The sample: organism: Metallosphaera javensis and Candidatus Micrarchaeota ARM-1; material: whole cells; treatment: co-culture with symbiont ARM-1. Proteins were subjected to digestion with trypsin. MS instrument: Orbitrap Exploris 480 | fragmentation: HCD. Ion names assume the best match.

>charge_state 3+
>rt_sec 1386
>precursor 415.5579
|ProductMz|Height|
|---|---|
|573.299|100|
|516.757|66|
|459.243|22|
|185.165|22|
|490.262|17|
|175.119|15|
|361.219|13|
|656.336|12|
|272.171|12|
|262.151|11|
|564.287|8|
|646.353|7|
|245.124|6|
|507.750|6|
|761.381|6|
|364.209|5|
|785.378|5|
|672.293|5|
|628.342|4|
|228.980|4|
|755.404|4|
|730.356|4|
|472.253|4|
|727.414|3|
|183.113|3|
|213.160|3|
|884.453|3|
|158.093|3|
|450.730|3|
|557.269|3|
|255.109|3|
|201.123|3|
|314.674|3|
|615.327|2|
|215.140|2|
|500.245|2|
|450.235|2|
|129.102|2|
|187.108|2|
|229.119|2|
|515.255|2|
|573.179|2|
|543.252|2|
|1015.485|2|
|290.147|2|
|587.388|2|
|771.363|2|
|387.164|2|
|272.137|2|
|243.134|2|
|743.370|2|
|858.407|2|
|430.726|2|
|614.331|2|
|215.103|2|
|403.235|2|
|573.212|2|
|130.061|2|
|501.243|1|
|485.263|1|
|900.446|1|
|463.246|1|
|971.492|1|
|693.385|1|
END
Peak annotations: 175.119 y1 +R; 262.151 y2 +S; 361.219 y3 +V; 490.262 y4 +E; 646.353 y6 +GV; 761.381 y7 +D; 459.243 y8++ +R; 516.757 y9++ +D; 573.299 y10++ +L; 213.160 b2 +VL; 656.336 b6; 755.404 b7 +V; 884.453 b8 +E; 158.093 y1-NH3; 245.124 y2-NH3; 472.253 y4-H2O; 628.342 y6-H2O; 314.674 y6-H2O++; 743.370 y7-H2O; 900.446 y8-NH3; 450.235 y8-H2O++; 450.730 y8-NH3++; 1015.485 y9-NH3; 507.750 y9-H2O++; 185.165 a2; 727.414 a7; 187.108 internal VS; 201.123 internal LD-CO; 229.119 internal LD; 272.137 internal DR; 387.164 internal DRD; 500.245 internal LDRD
Candidate sequences:
1. VLDRDGVEVSR | confident
PTMs: none
Chemical formula: C51H89N17O19
Calculated monoisotopic mass: 1243.6521 Da
Explained intensity: 80%
Order not fixed by the main ion series: none